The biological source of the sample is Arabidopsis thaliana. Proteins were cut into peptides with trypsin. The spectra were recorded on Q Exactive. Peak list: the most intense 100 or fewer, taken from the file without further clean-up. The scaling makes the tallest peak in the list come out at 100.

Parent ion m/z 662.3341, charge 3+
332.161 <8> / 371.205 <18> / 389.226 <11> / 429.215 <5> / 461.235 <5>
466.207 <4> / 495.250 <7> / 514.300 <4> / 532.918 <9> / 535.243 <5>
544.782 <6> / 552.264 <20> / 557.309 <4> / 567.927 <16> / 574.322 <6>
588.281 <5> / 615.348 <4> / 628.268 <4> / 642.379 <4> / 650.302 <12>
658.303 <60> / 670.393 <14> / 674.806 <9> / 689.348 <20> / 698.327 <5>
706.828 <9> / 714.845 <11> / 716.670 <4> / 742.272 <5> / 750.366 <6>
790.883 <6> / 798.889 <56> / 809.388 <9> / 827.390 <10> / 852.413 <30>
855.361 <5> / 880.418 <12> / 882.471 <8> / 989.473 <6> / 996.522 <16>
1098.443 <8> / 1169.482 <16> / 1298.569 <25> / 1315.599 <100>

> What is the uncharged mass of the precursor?
Neutral mass: 1983.980 Da; formula: (m/z − 1.00728) × 3.

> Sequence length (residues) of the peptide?
17 residues.

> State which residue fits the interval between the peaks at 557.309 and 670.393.
For a gap of 113.084, the match is leucine or isoleucine (L/I), with residue mass 113.084.

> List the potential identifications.
KPYPAIPDNHYDIENAK - very high, 99%

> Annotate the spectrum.
332.161  internal YPA
371.205  b3-H2O
389.226  b3
429.215  internal PYPA
461.235  y4
552.264  y9²⁺
557.309  b5
574.322  y5
658.303  y11²⁺
670.393  b6
689.348  y6
714.845  y12²⁺
750.366  y13²⁺
798.889  y14²⁺
827.390  b14²⁺
852.413  y7
880.418  y15²⁺
882.471  b8
989.473  y8
996.522  b9
1298.569  y11-NH3
1315.599  y11

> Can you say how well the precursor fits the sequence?
theoretical_mz=662.3303; error=+5.8 ppm.

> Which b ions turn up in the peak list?
b3, b5, b6, b8, b9 and b14.

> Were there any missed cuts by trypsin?
None were missed.